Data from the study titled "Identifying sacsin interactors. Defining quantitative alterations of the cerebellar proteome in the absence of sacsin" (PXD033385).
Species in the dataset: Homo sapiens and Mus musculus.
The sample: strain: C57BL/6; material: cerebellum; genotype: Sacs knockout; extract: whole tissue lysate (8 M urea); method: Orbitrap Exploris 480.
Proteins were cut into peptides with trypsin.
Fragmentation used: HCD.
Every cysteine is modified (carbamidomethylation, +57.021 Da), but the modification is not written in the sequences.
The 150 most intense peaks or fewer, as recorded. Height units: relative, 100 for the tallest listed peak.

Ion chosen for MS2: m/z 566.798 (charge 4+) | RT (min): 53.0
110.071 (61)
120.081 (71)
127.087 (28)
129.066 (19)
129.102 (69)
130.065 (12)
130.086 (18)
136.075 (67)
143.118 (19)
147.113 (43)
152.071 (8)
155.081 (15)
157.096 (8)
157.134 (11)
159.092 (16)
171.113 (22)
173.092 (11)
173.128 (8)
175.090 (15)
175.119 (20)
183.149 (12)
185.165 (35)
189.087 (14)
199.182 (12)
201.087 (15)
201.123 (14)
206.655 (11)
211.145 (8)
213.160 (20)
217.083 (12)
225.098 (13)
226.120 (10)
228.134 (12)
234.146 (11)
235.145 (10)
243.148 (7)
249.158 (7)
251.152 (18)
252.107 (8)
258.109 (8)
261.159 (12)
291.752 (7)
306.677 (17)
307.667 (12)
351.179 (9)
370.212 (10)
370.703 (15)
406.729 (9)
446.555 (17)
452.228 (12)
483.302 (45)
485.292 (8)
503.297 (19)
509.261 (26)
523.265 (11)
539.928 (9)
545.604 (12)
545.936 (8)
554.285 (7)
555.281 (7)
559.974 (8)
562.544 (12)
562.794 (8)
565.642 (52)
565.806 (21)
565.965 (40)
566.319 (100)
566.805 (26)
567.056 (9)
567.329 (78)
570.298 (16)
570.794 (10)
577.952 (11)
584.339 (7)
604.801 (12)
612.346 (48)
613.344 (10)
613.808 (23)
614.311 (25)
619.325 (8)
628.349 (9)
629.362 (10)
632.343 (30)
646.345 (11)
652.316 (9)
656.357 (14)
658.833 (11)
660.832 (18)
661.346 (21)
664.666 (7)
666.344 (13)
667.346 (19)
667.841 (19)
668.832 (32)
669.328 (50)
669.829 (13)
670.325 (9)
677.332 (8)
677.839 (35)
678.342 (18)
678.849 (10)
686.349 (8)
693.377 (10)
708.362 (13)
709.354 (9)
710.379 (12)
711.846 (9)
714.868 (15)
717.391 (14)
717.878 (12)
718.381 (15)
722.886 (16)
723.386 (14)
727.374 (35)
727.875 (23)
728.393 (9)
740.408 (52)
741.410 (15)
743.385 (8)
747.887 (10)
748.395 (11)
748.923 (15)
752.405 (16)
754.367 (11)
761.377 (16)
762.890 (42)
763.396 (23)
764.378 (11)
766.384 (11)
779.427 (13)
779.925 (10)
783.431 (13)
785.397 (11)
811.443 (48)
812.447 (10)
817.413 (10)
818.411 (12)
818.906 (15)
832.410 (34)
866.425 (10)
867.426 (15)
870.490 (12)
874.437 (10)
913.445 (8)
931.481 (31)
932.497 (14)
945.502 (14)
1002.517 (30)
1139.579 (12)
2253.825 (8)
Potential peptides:
- [+43.0058]-LRGIEQAVQSHAVAEEEARK (0.70)
- none of these (0.30)
Precursor neutral mass: 2263.163 Da
Peaks accounted for:
| m/z | ion |
|---|---|
| 147.113 | y1 |
| 503.297 | y4 |
| 632.343 | y5 |
| 761.377 | y6 |
| 832.410 | y7 |
| 931.481 | y8 |
| 1002.517 | y9 |
| 1139.579 | y10 |
| 570.298 | y10^2 |
| 613.808 | y11^2 |
| 677.839 | y12^2 |
| 452.228 | y12^3 |
| 727.374 | y13^2 |
| 762.890 | y14^2 |
| 157.096 | b1 |
| 483.302 | b4 |
| 612.346 | b5 |
| 306.677 | b5^2 |
| 740.408 | b6 |
| 370.703 | b6^2 |
| 811.443 | b7 |
| 667.346 | b12^2 |
| 752.405 | b14^2 |
| 130.086 | y1-17 |
| 243.148 | y4-18^2 |
| 307.667 | y5-18^2 |
| 604.801 | y11-18^2 |
| 668.832 | y12-18^2 |
| 669.328 | y12-17^2 |
| 754.367 | y14-17^2 |
| 818.411 | y15-17^2 |
| 658.833 | b12-17^2 |
| 708.362 | b13-17^2 |
| 129.102 | a1 |
| 562.544 | prec-17^4 |
| 143.118 | int GI-28 |
| 171.113 | int GI |
| 173.092 | int AE-28 |
| 201.087 | int AE |
| 225.098 | int SH |
| 228.134 | int VQ |
| 258.109 | int EQ |
| 110.071 | immonium H |
| 562.794 | prec-17^4+i |
| 613.344 | b5+i |
| 614.311 | y11^2+i |
| 667.841 | b12^2+i |
| 669.829 | y12-17^2+i |
| 670.325 | y12-17^2+2i |
| 678.342 | y12^2+i |
| 678.849 | y12^2+2i |
| 727.875 | y13^2+i |
| 741.410 | b6+i |
| 763.396 | y14^2+i |
| 812.447 | b7+i |
| 818.906 | y15-17^2+i |